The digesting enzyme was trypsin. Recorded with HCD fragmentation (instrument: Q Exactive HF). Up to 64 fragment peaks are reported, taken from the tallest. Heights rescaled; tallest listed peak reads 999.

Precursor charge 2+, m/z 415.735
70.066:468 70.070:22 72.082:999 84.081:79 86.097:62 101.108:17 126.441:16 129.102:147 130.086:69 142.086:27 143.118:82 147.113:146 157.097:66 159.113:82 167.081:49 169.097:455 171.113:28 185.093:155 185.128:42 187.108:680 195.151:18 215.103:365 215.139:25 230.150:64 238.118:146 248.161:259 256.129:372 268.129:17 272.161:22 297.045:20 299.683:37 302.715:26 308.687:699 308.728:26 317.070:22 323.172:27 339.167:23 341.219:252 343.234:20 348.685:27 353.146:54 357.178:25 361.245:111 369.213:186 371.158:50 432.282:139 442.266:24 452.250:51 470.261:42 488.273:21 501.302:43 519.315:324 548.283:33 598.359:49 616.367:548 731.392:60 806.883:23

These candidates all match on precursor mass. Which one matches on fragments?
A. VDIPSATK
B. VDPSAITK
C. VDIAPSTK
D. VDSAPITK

Answer: B

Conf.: 0.99
Peak labels: immonium P = 70.07 | immonium V = 72.08 | immonium K-NH3 = 84.08 | immonium L/I = 86.10 | immonium K = 101.11 | y(1)-H2O = 129.10 | y(1)-NH3 = 130.09 | y(1) = 147.11 | int PS-CO = 157.10 | int PS-H2O = 167.08 | int PS = 185.09 | int AI = 185.13 | a(2) = 187.11 | b(2) = 215.10 | int IT = 215.14 | y(2)-H2O = 230.15 | int PSA-H2O = 238.12 | y(2) = 248.16 | int PSA = 256.13 | int SAI = 272.16 | y(6)-H2O^2 = 299.68 | y(6)^2 = 308.69 | y(3)-H2O = 343.23 | y(3) = 361.25 | int PSAI = 369.21 | int DPSA = 371.16 | y(4) = 432.28 | int PSAIT = 470.26 | y(5)-H2O = 501.30 | y(5) = 519.32 | y(6)-H2O = 598.36 | y(6) = 616.37 | y(7) = 731.39